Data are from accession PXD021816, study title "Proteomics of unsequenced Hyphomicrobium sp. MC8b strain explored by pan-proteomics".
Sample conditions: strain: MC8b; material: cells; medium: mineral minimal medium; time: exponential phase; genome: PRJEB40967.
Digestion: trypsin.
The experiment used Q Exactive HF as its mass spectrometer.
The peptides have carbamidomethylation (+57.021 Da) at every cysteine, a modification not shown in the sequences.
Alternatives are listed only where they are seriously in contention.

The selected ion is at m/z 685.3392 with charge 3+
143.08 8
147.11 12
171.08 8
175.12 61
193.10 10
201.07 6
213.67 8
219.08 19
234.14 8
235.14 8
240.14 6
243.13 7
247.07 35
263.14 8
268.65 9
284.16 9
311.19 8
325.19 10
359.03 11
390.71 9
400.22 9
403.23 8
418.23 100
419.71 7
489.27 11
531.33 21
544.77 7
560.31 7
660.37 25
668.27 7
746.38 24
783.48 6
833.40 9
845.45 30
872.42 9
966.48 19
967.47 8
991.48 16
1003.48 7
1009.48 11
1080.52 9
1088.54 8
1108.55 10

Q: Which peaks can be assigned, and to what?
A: 175.12 y1; 403.23 y3; 531.33 y4; 660.37 y5; 845.45 y7; 1088.54 y10; 544.77 y10++; 268.65 b4++; 325.19 b5++; 390.71 b6++; 966.48 b8; 1080.52 b10

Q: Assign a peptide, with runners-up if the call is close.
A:
1. HLREIMADGGEGQEKLDR | confident, 99%

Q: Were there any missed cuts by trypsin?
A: After R3 and K15; 2 in total.

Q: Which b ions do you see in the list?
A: b4, b5, b6, b8 and b10.

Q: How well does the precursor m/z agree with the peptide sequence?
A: Calculated m/z 685.3410 implies an error of -2.6 ppm.

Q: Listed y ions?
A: y1, y3, y4, y5, y7 and y10.